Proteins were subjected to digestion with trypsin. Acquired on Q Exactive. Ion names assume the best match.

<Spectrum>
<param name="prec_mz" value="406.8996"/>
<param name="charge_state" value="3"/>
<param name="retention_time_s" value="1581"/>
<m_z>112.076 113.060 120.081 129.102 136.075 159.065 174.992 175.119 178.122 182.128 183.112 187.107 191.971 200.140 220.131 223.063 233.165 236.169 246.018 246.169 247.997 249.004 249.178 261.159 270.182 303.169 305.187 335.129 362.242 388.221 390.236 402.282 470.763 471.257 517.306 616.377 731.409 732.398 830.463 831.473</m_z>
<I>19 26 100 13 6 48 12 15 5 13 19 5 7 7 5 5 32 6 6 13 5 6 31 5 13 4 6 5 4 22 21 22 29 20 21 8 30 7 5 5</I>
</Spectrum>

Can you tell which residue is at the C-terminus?
R, arginine.

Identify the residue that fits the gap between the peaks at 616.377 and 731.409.
Difference 115.032, in line with aspartate (D) (residue mass 115.027).

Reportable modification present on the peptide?
No, nothing to report.

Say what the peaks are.
y1 +R	175.119
y3 +KV	402.282
y4 +D	517.306
y5 +V	616.377
y6 +D	731.409
b2 +FI	261.159
y8-18^2	470.763
b4-17	471.257
a2	233.165
F immonium	120.081

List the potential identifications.
FIQVDVDKVR (confidence 0.99)

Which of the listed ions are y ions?
y1, y3, y4, y5 and y6.